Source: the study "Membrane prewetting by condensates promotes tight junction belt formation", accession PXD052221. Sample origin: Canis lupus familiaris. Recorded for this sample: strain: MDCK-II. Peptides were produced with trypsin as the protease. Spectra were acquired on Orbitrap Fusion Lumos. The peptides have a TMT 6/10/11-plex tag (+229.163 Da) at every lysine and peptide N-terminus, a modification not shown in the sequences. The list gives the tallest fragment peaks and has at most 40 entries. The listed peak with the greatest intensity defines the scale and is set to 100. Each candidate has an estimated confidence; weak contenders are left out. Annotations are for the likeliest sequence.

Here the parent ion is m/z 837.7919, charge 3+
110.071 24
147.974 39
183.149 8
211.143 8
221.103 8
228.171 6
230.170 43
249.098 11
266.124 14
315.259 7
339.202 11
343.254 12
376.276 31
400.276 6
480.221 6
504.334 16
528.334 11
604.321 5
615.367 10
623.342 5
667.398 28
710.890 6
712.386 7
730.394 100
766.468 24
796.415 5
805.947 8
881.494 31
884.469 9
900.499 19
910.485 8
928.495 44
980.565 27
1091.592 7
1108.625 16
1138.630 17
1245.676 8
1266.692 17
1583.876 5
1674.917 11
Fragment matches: y1 at 376.276, y2 at 504.334, y3 at 667.398, y4 at 766.468, y5 at 881.494, y6 at 980.565, y7 at 1108.625, y8 at 1245.676, y8++ at 623.342, y11 at 1583.876, b1 at 343.254, b2 at 400.276, b3 at 528.334, b4 at 615.367, b5 at 730.394, b7 at 928.495, b9 at 1138.630, b10 at 1266.692, y7-NH3 at 1091.592, b5-H2O at 712.386, b7-H2O at 910.485, a1 at 315.259, a7 at 900.499, internal-PL-CO at 183.149, internal-PL at 211.143, internal-QH at 266.124, internal-PLQ at 339.202, internal-HQVD at 480.221, internal-PLQHQ at 604.321, imm(H) at 110.071, whole tag at 230.170
Sequence: LGQSDPTPLQHQVDVYQK
Confidence: almost certain, 99%
Lower-ranked matches: none
Modified residues: only the fixed ones | Monoisotopic mass: 2510.3535 Da | Precursor mass error: +0.2 ppm | Intensity explained: 85% | Bonds covered: 15 of 17 | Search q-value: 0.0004 | Protein: transketolase (TKT, A0A8P0P403) | Protein's organism: Canis lupus | Measured neutral mass: 2510.354 Da